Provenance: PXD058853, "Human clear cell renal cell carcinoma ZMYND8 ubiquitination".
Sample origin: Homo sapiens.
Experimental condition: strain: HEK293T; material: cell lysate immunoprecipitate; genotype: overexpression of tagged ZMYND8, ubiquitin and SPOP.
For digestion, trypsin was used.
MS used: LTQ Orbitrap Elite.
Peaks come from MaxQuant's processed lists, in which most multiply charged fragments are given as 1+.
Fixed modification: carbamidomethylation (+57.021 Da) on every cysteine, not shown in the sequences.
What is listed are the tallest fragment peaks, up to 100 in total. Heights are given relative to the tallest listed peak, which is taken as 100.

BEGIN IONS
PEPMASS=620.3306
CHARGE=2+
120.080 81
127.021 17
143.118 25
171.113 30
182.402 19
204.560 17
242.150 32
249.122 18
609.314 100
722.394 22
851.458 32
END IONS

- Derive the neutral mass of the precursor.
  1238.647 Da, from (m/z − 1.00728) × 2.

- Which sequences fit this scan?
  GLAFEIPPHMK - secure

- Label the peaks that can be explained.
  120.080  Imm-F
143.118  a2
171.113  b2
242.150  b3
609.314  y5
722.394  y6
851.458  y7

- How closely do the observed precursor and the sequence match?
  Calculated m/z 620.3314 implies an error of -1.2 ppm.

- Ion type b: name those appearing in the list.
  b2 and b3.